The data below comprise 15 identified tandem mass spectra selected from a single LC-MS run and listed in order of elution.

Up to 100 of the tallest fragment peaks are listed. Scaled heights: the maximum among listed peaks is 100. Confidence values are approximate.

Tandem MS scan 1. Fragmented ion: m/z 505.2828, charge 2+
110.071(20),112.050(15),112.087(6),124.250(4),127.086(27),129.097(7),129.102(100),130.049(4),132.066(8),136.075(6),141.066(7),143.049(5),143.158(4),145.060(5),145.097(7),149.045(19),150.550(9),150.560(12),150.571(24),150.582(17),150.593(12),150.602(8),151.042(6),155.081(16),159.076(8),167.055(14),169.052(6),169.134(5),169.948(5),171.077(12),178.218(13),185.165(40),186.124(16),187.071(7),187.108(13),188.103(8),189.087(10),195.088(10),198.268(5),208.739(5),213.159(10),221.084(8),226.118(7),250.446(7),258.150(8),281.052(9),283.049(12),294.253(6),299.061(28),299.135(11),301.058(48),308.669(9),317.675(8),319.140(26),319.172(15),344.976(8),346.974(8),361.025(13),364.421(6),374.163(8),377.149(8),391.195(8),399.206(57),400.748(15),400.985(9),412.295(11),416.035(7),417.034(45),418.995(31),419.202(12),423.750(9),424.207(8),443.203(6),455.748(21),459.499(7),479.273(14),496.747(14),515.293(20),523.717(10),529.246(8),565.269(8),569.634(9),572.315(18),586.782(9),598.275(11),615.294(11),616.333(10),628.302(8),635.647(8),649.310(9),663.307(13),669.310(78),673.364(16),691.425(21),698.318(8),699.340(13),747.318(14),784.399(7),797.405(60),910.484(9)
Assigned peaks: 110.071 (Imm-H), 136.075 (Imm-Y), 185.165 (a2), 213.159 (b2), 319.140 (y2), 399.206 (y7^2), 412.295 (b4), 455.748 (y8^2), 598.275 (y5), 669.310 (y6), 691.425 (b7), 797.405 (y7), 910.484 (y8)
Best hit: VLKAAAHHY (99%)

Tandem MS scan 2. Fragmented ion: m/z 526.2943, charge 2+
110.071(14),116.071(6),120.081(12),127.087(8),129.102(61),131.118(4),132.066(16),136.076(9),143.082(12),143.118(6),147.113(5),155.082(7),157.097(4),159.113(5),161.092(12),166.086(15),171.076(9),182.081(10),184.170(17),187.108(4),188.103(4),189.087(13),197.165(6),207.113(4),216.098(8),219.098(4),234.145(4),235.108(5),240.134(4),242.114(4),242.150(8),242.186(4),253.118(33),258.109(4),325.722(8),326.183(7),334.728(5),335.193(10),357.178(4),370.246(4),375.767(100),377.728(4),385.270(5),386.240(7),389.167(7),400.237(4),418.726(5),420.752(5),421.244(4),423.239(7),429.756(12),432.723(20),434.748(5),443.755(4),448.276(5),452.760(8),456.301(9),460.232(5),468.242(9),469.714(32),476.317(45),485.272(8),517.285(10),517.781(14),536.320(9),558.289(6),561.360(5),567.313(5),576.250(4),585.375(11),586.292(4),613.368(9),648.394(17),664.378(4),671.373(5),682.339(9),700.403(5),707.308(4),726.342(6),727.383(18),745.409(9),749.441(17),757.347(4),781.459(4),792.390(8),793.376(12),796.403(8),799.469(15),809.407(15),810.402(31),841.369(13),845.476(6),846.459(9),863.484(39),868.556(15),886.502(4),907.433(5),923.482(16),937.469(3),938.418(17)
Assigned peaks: 120.081 (Imm-F), 166.086 (y1), 235.108 (y2-18), 242.186 (b2), 253.118 (y2), 357.178 (int(IQD)), 370.246 (b3), 400.237 (b7^2), 434.748 (b8-18^2), 443.755 (b8^2), 468.242 (b4-17), 485.272 (b4), 517.285 (prec-18^2), 517.781 (prec-17^2), 567.313 (y5), 585.375 (a5), 613.368 (b5), 682.339 (y6), 700.403 (b6), 781.459 (b7-18), 792.390 (y7-18), 793.376 (y7-17), 799.469 (b7), 810.402 (y7), 886.502 (b8), 923.482 (y8)
Best hit: KIQDKSVSF (99%)

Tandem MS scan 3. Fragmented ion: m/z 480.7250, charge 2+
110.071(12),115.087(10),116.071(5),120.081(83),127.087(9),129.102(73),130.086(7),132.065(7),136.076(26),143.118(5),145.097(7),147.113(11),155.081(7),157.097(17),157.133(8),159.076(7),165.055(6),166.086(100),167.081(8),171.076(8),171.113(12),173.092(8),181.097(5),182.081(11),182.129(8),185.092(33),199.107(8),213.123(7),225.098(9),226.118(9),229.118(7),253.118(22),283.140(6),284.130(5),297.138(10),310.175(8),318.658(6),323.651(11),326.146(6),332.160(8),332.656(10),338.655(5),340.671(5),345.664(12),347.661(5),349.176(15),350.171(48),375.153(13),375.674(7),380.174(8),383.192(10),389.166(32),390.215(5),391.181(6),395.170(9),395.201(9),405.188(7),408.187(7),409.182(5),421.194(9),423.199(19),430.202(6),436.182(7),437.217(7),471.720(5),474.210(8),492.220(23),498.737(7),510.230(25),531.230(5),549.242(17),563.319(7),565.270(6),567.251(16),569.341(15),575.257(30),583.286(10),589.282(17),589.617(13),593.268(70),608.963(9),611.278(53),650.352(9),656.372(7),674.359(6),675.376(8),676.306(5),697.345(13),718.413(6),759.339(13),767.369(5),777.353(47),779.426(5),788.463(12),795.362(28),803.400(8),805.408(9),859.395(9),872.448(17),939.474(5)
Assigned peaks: 110.071 (Imm-H), 120.081 (Imm-F), 157.097 (int(PS-28)), 166.086 (y1), 167.081 (int(PS-18)), 171.113 (a2), 181.097 (b2-18), 185.092 (int(PS)), 199.107 (b2), 225.098 (int(SH)), 253.118 (y2), 297.138 (b6-18^2), 326.146 (int(HST)), 332.160 (y3-18), 345.664 (b7-18^2), 350.171 (y3), 395.201 (a4), 405.188 (b4-18), 409.182 (int(PSHS)), 421.194 (y8-18^2), 423.199 (b4), 430.202 (y8^2), 471.720 (prec-18^2), 492.220 (b5-18), 510.230 (b5), 583.286 (a6), 593.268 (b6-18), 611.278 (b6), 767.369 (a8), 777.353 (b8-18), 795.362 (b8), 859.395 (y8)
Best hit: TPSHSTPSF (99%)

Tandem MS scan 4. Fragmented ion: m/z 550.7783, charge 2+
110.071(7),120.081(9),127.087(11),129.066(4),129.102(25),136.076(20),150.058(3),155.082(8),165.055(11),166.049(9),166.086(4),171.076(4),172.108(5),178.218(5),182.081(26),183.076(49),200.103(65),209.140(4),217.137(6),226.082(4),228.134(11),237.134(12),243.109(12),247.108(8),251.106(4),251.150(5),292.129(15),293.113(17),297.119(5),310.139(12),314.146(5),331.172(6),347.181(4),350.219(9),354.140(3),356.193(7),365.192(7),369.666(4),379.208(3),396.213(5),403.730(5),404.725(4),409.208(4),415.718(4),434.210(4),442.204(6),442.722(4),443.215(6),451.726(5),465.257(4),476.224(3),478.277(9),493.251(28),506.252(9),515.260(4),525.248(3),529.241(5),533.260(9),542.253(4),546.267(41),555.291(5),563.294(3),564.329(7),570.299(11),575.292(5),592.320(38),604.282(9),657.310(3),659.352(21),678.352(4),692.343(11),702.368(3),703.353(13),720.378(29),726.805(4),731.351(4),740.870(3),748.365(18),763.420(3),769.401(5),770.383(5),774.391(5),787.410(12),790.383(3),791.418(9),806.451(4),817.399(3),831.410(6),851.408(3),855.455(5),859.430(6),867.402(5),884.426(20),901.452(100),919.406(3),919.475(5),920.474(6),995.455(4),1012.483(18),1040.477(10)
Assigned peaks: 110.071 (Imm-H), 136.076 (Imm-Y), 172.108 (a2), 182.081 (y1), 183.076 (b2-17), 200.103 (b2), 209.140 (int(HV-28)), 228.134 (int(VQ)), 237.134 (int(HV)), 243.109 (int(QN)), 251.150 (int(IH)), 292.129 (y2-18), 293.113 (y2-17), 297.119 (b3-17), 310.139 (y2), 314.146 (b3), 350.219 (int(IHV)), 356.193 (int(NQI)), 365.192 (int(HVQ)), 379.208 (int(QIH)), 396.213 (b7^2), 409.208 (y3), 442.204 (b4), 451.726 (b8-17^2), 478.277 (int(QIHV)), 493.251 (int(NQIH)), 515.260 (y8^2), 529.241 (y4-17), 546.267 (y4), 555.291 (b5), 659.352 (y5), 692.343 (b6), 763.420 (a7), 770.383 (y6-17), 774.391 (b7-17), 787.410 (y6), 791.418 (b7), 884.426 (y7-17), 901.452 (y7), 919.475 (b8), 920.474 (b8 iso1), 1012.483 (y8-17)
Best hit: AQNQIHVQY (99%)

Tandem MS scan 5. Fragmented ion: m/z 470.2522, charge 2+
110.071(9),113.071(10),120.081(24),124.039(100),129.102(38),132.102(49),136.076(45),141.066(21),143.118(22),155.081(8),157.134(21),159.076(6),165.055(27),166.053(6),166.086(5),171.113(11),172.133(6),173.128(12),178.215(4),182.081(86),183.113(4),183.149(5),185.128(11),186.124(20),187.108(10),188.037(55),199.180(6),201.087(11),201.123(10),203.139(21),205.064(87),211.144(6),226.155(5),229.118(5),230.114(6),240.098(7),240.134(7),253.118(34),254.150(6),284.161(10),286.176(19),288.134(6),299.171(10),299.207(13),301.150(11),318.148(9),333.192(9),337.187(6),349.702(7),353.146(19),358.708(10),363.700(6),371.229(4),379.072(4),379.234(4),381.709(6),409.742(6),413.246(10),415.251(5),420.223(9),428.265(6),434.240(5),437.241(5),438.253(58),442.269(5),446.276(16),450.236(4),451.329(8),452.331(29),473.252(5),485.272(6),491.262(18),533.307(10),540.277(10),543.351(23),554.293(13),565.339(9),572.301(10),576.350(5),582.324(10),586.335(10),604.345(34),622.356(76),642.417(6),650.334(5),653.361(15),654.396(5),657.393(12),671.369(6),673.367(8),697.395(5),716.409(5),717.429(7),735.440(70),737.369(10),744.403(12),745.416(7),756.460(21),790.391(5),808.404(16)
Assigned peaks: 120.081 (Imm-F), 132.102 (y1), 141.066 (b2-64), 185.128 (y2-18), 203.139 (y2), 205.064 (b2), 254.150 (b3-64), 299.207 (int(IGK)), 318.148 (b3), 333.192 (int(GKF)), 420.223 (int(GKFS)), 434.240 (int(KFSA)), 437.241 (y4), 438.253 (prec-64^2), 446.276 (int(IGKF)), 565.339 (y5), 586.335 (b6-64), 604.345 (y6-18), 622.356 (y6), 650.334 (b6), 673.367 (b7-64), 717.429 (y7-18), 735.440 (y7), 737.369 (b7), 744.403 (b8-64), 790.391 (b8-18), 808.404 (b8)
Best hit: GM[Oxidation]IGKFSAL (99%)

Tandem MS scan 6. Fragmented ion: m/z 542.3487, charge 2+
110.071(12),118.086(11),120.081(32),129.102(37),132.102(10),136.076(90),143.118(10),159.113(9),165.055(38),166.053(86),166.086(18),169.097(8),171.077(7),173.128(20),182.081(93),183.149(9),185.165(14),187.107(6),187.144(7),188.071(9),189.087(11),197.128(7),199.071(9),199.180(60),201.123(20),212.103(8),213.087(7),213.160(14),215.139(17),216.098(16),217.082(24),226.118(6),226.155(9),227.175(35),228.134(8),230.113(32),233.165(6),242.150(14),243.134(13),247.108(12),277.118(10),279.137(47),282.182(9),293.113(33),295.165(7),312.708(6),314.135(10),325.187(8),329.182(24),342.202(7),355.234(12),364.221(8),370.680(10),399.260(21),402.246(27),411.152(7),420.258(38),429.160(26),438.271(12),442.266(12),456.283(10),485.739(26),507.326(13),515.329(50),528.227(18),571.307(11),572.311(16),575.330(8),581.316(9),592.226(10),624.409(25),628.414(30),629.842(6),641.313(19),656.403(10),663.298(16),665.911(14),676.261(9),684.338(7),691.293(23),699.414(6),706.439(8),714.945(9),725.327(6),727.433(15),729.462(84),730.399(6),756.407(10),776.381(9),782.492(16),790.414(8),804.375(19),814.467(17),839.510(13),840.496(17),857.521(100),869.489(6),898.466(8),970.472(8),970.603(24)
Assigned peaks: 118.086 (y1), 199.180 (a2), 227.175 (b2), 355.234 (b3), 402.246 (y3), 420.258 (y7-18^2), 438.271 (b4-18), 456.283 (b4), 515.329 (y4), 628.414 (y5), 729.462 (y6), 839.510 (y7-18), 840.496 (y7-17), 857.521 (y7), 970.603 (y8)
Best hit: ILQTLIQRV (99%)

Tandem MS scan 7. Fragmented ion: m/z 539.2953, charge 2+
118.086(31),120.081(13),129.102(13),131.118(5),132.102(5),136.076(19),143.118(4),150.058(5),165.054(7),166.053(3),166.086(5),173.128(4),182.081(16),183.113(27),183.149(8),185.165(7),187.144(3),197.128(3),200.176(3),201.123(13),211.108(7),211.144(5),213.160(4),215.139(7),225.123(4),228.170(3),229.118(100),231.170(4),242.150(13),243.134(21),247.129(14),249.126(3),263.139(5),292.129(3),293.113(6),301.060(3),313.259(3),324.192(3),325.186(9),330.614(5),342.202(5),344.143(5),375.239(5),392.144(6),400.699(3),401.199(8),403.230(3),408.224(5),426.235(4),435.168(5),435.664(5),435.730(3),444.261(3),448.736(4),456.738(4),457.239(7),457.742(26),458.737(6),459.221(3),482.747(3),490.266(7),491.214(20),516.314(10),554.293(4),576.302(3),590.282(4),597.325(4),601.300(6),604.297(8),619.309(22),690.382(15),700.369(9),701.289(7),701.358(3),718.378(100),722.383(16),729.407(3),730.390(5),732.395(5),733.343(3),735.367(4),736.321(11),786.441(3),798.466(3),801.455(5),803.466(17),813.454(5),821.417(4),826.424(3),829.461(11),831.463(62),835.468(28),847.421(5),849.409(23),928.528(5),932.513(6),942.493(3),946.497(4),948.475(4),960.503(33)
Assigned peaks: 118.086 (y1), 120.081 (Imm-F), 185.165 (int(VI-28)), 200.176 (a2), 211.144 (b2-17), 213.160 (int(VI)), 215.139 (int(IE-28)), 225.123 (int(IE-18)), 228.170 (b2), 229.118 (y2-18), 243.134 (int(IE)), 247.129 (y2), 342.202 (y3-18), 344.143 (int(DEV)), 375.239 (b3), 392.144 (int(FDE)), 490.266 (b4), 491.214 (int(VFDE)), 601.300 (b5-18), 619.309 (b5), 690.382 (a6), 700.369 (b6-18), 718.378 (b6), 803.466 (a7), 813.454 (b7-18), 831.463 (b7), 932.513 (a8), 942.493 (b8-18), 960.503 (b8)
Best hit: KVFDEVIEV (99%)

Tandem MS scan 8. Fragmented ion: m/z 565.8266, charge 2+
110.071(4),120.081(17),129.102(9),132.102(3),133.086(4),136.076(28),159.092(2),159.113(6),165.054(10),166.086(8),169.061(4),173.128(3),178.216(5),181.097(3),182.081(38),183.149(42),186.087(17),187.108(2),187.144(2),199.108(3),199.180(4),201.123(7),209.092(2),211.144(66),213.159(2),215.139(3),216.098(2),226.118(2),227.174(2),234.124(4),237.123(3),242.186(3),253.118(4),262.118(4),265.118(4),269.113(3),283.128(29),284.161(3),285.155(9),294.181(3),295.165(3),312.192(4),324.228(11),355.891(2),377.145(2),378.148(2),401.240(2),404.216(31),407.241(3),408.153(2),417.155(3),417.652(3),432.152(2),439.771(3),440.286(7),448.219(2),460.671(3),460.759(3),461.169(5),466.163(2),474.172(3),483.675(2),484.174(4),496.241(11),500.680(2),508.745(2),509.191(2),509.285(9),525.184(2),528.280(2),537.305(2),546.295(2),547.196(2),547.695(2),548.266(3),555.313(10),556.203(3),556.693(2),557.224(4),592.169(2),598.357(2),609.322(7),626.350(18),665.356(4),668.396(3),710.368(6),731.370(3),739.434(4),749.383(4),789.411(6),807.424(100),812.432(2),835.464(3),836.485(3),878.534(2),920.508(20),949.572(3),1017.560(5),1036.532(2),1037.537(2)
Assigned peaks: 136.076 (Imm-Y), 181.097 (int(PT-18)), 182.081 (y1), 183.149 (a2), 187.144 (int(TI-28)), 199.108 (int(PT)), 211.144 (b2), 215.139 (int(TI)), 242.186 (int(IK)), 253.118 (y2), 294.181 (int(LPT-18)), 312.192 (int(LPT)), 324.228 (b3), 404.216 (y7^2), 439.771 (b8^2), 440.286 (int(PTIK)), 460.759 (y8^2), 496.241 (y4), 509.285 (y9^2), 555.313 (int(PTIKD)), 609.322 (y5), 626.350 (int(PTIKDA)), 710.368 (y6), 789.411 (y7-18), 807.424 (y7), 878.534 (b8), 920.508 (y8), 949.572 (b9), 1017.560 (y9)
Best hit: LPLPTIKDAY (99%)

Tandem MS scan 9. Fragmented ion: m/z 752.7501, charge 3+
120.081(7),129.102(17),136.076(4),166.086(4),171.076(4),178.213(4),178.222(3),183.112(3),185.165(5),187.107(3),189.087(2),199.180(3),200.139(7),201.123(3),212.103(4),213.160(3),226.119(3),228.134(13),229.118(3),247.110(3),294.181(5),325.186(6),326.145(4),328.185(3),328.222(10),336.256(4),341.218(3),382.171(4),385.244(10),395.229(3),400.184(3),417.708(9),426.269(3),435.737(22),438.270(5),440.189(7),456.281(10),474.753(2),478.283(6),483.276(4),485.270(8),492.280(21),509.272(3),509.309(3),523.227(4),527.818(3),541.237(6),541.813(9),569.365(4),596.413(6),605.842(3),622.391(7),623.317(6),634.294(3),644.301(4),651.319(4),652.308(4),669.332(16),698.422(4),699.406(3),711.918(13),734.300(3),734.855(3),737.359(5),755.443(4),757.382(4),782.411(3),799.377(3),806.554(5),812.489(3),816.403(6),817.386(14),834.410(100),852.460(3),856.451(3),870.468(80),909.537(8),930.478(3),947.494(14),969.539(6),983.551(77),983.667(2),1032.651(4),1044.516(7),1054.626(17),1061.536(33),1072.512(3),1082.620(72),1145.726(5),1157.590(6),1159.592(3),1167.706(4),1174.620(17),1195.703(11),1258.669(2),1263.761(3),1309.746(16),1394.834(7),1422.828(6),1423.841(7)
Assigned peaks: 120.081 (Imm-F), 166.086 (y1), 183.112 (int(SI-18)), 185.165 (int(LV-28)), 199.180 (a2), 200.139 (int(IN-28)), 201.123 (int(SI)), 212.103 (int(PN)), 213.160 (int(LV)), 228.134 (int(IN)), 229.118 (int(ID)), 294.181 (y2), 325.186 (int(NLP)), 326.145 (int(PNN)), 328.185 (int(DLV)), 341.218 (int(INL)), 395.229 (y3), 417.708 (y7^2), 435.737 (b8^2), 438.270 (int(INLP)), 440.189 (int(PNNN)), 483.276 (b9-18^2), 492.280 (b9^2), 509.272 (y4), 541.237 (int(PNNNT)), 541.813 (b10^2), 623.317 (y5), 669.332 (int(PNNNTK)), 711.918 (b13^2), 737.359 (y6), 755.443 (b7), 816.403 (y7-18), 817.386 (y7-17), 834.410 (y7), 852.460 (b8-18), 870.468 (b8), 947.494 (y8), 983.551 (b9), 1044.516 (y9-17), 1054.626 (a10), 1061.536 (y9), 1082.620 (b10), 1157.590 (y10-17), 1167.706 (a11), 1174.620 (y10), 1195.703 (b11), 1309.746 (b12), 1394.834 (a13), 1422.828 (b13), 1423.841 (b13 iso1)
Best hit: LIRDGSIDLVINLPNNNTKF (99%)

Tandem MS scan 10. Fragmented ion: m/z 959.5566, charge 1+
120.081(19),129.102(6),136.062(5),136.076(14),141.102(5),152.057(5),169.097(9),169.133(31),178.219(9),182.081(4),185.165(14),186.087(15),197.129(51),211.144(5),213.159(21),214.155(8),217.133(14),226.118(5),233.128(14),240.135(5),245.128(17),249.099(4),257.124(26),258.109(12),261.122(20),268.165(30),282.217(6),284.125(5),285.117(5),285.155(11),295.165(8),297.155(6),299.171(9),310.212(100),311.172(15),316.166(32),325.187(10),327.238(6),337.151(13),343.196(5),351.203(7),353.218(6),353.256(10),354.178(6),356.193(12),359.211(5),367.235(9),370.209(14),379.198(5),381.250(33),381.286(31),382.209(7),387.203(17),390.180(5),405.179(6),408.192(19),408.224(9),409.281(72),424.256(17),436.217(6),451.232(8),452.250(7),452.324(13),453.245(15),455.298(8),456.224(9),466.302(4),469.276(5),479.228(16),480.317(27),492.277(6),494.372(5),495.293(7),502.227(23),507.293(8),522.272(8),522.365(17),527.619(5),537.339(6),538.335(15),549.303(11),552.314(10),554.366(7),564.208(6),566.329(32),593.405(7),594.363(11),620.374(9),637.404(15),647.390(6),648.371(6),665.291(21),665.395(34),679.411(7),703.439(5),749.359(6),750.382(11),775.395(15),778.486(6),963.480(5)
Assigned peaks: 136.076 (Imm-Y), 182.081 (y1), 186.087 (b2), 257.124 (b3), 295.165 (y2), 337.151 (b4-17), 354.178 (b4), 436.217 (b5-17), 453.245 (b5), 538.335 (a6), 549.303 (b6-17), 566.329 (b6), 637.404 (a7), 647.390 (b7-18), 648.371 (b7-17), 665.395 (b7), 703.439 (y6), 778.486 (b8)
Best hit: GQAPVLVIY (98%)

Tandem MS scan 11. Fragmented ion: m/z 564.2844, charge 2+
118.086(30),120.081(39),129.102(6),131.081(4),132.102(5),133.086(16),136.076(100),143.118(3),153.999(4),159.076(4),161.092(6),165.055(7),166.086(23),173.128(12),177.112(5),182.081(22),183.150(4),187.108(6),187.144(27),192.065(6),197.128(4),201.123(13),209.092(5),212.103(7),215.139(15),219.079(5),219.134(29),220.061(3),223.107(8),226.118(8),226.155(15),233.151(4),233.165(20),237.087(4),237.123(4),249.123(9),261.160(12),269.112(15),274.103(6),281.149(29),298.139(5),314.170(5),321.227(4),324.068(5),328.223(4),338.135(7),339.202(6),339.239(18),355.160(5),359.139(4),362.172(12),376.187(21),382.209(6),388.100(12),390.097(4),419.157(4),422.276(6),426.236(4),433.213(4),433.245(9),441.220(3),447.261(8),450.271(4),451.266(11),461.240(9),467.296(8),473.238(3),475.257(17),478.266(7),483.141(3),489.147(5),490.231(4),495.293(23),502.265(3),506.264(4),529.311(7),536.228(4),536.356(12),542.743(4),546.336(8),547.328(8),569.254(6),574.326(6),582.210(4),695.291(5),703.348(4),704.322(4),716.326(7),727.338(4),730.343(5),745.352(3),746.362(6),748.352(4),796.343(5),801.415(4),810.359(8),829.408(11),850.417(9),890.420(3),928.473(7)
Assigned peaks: 118.086 (y1), 120.081 (Imm-F), 136.076 (Imm-Y), 233.165 (a2), 261.160 (b2), 274.103 (int(DGT)), 281.149 (y2), 314.170 (int(DVV)), 362.172 (int(FDV)), 376.187 (b3), 447.261 (a4), 461.240 (int(FDVV)), 475.257 (b4), 574.326 (b5), 829.408 (b8-18)
Best hit: IFDVVDGTYV (99%)

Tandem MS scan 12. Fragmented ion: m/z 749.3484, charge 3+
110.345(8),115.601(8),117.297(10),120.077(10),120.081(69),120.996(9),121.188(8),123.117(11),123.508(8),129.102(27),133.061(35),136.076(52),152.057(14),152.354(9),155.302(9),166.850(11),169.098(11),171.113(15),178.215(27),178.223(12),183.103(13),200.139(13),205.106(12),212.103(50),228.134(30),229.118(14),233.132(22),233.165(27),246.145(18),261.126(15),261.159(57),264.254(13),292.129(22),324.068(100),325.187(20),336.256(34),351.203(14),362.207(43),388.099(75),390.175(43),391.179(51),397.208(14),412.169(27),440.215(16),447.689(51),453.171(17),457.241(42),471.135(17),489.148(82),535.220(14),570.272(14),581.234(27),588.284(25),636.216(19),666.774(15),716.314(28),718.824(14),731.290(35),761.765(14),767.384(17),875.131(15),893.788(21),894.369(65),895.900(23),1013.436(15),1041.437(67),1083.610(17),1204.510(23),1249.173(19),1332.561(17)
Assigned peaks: 120.081 (Imm-F), 133.061 (y1), 136.076 (Imm-Y), 228.134 (y2-18), 229.118 (y2-17), 246.145 (y2), 325.187 (int(PNL)), 412.169 (b7^2), 440.215 (y4-17), 447.689 (b8^2), 453.171 (b4), 457.241 (y4), 581.234 (b5), 588.284 (y5), 666.774 (b11^2), 716.314 (b12^2), 894.369 (b8), 1013.436 (a9), 1041.437 (b9), 1204.510 (b10), 1332.561 (b11)
Best hit: HDEAQQNAFYQVLNMPNLN (99%)

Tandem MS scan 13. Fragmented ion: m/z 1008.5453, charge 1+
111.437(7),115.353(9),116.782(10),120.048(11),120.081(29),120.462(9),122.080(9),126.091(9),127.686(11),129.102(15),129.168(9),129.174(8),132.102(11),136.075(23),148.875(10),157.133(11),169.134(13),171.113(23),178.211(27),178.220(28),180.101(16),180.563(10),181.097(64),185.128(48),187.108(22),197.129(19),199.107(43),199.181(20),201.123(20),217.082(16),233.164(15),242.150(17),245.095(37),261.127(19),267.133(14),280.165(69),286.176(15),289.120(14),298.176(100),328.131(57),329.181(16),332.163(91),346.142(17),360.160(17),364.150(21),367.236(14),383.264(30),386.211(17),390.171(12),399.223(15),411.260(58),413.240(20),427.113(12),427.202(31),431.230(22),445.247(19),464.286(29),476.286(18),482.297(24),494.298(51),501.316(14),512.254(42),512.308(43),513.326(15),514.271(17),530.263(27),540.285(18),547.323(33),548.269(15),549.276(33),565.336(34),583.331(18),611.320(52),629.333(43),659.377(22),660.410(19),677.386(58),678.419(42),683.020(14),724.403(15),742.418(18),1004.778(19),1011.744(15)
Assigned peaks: 120.081 (Imm-F), 157.133 (a2), 185.128 (b2), 267.133 (y2), 280.165 (int(PTV-18)), 298.176 (int(PTV)), 328.131 (int(M[Oxidation]PT-18)), 332.163 (b3), 346.142 (int(M[Oxidation]PT)), 411.260 (int(PTVL)), 512.254 (b5-18), 512.308 (int(PTVLT)), 530.263 (b5), 565.336 (b6-64), 611.320 (b6-18), 629.333 (b6), 659.377 (y6-18), 677.386 (y6), 678.419 (b7-64), 724.403 (b7-18), 742.418 (b7)
Best hit: ALM[Oxidation]PTVLTF (99%)

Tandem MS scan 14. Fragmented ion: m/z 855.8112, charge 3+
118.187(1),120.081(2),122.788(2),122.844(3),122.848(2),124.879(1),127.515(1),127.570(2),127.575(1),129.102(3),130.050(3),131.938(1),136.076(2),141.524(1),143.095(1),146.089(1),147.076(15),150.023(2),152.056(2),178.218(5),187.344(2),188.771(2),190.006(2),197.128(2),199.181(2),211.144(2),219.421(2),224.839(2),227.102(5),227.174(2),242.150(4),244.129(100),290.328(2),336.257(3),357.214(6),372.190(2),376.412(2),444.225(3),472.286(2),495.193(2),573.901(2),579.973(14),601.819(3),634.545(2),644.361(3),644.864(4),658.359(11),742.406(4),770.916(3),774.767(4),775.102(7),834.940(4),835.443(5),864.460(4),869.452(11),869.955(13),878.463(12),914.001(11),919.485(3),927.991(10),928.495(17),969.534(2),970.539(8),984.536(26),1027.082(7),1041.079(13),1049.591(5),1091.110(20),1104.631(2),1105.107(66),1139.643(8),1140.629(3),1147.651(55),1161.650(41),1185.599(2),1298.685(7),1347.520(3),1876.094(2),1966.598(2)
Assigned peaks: 130.050 (y1-17), 136.076 (Imm-Y), 147.076 (y1), 197.128 (a2), 199.181 (int(LL-28)), 211.144 (int(LP)), 227.102 (y2-17), 227.174 (int(LL)), 242.150 (int(LQ)), 244.129 (y2), 357.214 (y3), 372.190 (int(GQSV)), 601.819 (b10^2), 658.359 (b11^2), 742.406 (b13^2), 770.916 (b14^2), 834.940 (b15^2), 835.443 (b15^2 iso1), 869.452 (b16-18^2), 869.955 (b16-17^2), 878.463 (b16^2), 919.485 (b17-17^2), 927.991 (b17^2), 928.495 (b17^2 iso1), 984.536 (b18^2), 1041.079 (b19^2), 1049.591 (y19^2), 1105.107 (b20^2), 1161.650 (b21^2), 1185.599 (b10-17), 1298.685 (b11-17)
Best hit: [Gln->pyro-Glu]-QLSRSRNITYLPAGQSVLLQLPQ (99%)

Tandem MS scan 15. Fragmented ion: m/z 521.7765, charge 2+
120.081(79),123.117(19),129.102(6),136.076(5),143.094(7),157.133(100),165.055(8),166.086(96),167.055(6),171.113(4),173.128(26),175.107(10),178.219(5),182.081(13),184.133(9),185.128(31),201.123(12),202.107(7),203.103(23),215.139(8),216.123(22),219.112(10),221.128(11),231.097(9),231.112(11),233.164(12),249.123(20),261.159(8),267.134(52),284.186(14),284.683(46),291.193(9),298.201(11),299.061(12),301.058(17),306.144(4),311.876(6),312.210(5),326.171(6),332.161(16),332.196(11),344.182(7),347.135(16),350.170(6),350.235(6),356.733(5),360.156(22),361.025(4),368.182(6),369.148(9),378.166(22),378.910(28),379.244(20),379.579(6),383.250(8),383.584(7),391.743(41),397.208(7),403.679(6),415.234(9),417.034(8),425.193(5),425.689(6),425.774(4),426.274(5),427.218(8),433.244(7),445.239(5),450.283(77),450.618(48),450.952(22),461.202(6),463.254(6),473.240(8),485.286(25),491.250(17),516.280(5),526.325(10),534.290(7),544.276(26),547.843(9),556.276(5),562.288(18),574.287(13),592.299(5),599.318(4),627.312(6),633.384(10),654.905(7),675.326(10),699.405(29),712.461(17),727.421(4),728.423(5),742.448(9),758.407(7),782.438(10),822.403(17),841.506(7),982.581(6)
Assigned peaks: 120.081 (Imm-F), 157.133 (a2), 166.086 (y1), 185.128 (b2), 249.123 (y2-18), 267.134 (y2), 326.171 (int(TEI-18)), 332.196 (b3), 344.182 (int(TEI)), 350.170 (y3-18), 360.156 (int(FTE-18)), 368.182 (y3), 378.166 (int(FTE)), 415.234 (b4-18), 433.244 (b4), 463.254 (y4-18), 491.250 (int(IFTE)), 534.290 (a5), 544.276 (b5-18), 562.288 (b5), 592.299 (y5-18), 758.407 (b7-18)
Best hit: AIFTEITTF (99%)

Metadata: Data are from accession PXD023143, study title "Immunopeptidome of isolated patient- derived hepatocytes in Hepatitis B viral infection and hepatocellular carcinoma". Material from Homo sapiens was analysed. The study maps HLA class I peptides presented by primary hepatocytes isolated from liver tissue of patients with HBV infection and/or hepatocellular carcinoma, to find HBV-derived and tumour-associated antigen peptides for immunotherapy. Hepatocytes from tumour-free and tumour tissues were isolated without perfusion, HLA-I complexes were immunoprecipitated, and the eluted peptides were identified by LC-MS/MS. Recorded for this sample: extract: HLA-I bound peptides (immunoprecipitation). Proteolytic digestion was not part of the sample preparation. MS2 spectra: HCD, acquired on Orbitrap Fusion Lumos.